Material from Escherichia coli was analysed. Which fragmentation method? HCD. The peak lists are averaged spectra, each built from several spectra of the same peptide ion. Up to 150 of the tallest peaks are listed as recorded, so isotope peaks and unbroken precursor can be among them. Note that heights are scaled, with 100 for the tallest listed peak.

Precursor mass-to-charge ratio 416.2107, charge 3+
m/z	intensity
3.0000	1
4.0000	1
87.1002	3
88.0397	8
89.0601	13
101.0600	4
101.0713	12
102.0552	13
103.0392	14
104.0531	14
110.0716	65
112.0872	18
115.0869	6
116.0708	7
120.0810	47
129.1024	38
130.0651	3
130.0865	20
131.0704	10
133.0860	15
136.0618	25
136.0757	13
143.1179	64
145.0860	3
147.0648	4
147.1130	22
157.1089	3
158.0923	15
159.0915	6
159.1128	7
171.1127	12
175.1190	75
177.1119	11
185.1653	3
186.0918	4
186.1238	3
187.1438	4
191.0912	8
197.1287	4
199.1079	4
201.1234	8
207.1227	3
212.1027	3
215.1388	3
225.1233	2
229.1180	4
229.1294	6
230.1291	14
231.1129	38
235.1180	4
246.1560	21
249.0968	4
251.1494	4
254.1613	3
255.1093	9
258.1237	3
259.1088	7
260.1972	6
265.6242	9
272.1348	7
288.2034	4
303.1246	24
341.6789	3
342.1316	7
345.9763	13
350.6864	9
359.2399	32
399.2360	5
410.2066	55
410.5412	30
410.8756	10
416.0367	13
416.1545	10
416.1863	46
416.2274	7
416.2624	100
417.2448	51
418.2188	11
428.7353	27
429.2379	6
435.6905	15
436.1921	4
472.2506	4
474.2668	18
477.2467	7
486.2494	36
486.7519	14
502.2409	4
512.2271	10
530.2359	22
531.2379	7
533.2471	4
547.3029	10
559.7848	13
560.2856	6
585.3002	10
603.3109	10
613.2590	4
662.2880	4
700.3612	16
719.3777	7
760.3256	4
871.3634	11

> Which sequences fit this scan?
1) QFDRPEDLAR, 0.99

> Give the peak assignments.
[(175.1190, "y1+ +R"), (246.1560, "y2+ +A"), (359.2399, "y3+ +L"), (474.2668, "y4+ +D"), (603.3109, "y5+ +E"), (700.3612, "y6+ +P"), (350.6864, "y6++"), (428.7353, "y7++ +R"), (486.2494, "y8++ +D"), (559.7848, "y9++ +F"), (157.1089, "y1-H2O+"), (158.0923, "y1-NH3+"), (229.1294, "y2-NH3+"), (585.3002, "y5-H2O+"), (341.6789, "y6-H2O++"), (477.2467, "y8-H2O++"), (258.1237, "b2-H2O+"), (259.1088, "b2-NH3+"), (530.2359, "b4-NH3+"), (265.6242, "b4-NH3++"), (871.3634, "b7-NH3+"), (435.6905, "b7-H2O++"), (101.0713, "a1+"), (410.2066, "p-H2O+++"), (201.1234, "internal-DL-CO"), (229.1180, "internal-DL"), (254.1613, "internal-RP"), (272.1348, "internal-DR"), (342.1316, "internal-PED"), (88.0397, "imm D"), (102.0552, "imm E"), (112.0872, "imm R-NH3"), (120.0810, "imm F"), (410.5412, "p-H2O+++ isotope"), (410.8756, "p-H2O+++ 2nd isotope"), (429.2379, "y7++ isotope"), (436.1921, "b7-H2O++ isotope"), (486.7519, "y8++ isotope"), (531.2379, "b4-NH3+ isotope"), (560.2856, "y9++ isotope")]

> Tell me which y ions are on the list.
y1, y2, y3, y4, y5, y6, y7, y8 and y9.

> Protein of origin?
Pantothenate synthetase (panC, P31663), residues 61 to 70.